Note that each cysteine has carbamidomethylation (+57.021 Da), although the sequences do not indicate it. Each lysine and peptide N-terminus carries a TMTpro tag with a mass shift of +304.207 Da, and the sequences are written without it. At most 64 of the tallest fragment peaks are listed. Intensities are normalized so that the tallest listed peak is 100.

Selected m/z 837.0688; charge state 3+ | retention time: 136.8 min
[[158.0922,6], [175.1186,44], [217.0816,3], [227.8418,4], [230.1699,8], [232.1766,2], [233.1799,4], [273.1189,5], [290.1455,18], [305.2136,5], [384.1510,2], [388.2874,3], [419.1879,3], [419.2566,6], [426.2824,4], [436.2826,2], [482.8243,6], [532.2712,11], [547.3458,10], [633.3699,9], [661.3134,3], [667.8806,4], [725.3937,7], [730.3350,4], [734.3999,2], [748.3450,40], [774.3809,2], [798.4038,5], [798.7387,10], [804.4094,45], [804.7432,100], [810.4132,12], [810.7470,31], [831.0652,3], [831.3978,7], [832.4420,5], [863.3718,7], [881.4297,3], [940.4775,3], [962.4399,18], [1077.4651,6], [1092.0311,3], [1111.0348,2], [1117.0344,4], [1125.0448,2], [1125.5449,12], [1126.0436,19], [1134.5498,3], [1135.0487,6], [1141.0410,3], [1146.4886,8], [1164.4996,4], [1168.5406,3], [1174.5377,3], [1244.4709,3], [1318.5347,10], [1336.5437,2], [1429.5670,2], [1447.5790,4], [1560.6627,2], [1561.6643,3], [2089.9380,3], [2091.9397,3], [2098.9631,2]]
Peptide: NKLEGDS[Phospho]DVDSELEDR, probability 0.99
Calculated monoisotopic mass: 2508.1878 Da | Share of listed intensity explained: 72% | Backbone bonds with an ion: 14 of 15 | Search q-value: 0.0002 | Source protein: Unconventional myosin-XVIIIa (MYO18A, Q92614) | Residues: 1964-1979 | Protein's organism: Homo sapiens | Order taken from the database: G5-D6
Annotation:
158.0922 → y1-NH3
175.1186 → y1
217.0816 → int. SE
273.1189 → y2-NH3
290.1455 → y2
305.2136 → cleaved tag
419.1879 → y3
419.2566 → b1
426.2824 → b2²⁺
482.8243 → b3²⁺
532.2712 → y4
547.3458 → b4²⁺
633.3699 → b6²⁺
661.3134 → y5
667.8806 → b7-H3PO4²⁺
725.3937 → b8-H3PO4²⁺
730.3350 → y6-H2O
748.3450 → y6
774.3809 → b8²⁺
804.4094 → parent-H3PO4³⁺
804.7432 → parent-H3PO4³⁺ M+1
831.0652 → parent-H2O³⁺
831.3978 → parent-NH3³⁺
832.4420 → b10-H3PO4²⁺
863.3718 → y7
881.4297 → b10²⁺
940.4775 → b12-H3PO4²⁺
962.4399 → y8
1077.4651 → y9
1146.4886 → y10-H3PO4
1244.4709 → y10
1318.5347 → y12-H3PO4
1447.5790 → y13-H3PO4
1560.6627 → y14-H3PO4
1561.6643 → y14-H3PO4 M+1

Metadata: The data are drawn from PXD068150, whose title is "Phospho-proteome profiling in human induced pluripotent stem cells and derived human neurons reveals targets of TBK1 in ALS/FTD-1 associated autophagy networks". The specimen is from Homo sapiens. The study identifies TBK1 phosphorylation targets linked to ALS/FTD by comparing isogenic induced pluripotent stem cell lines with different TBK1 genotypes, both as proliferating stem cells and as induced excitatory neurons. Samples were multiplexed with TMTpro 18-plex labels and analysed by phosphoproteomics normalised to protein abundance. Sample conditions: method: TMTpro 18-plex, Orbitrap HCD MS2. Digestion of the proteins employed trypsin. Frag. method: HCD.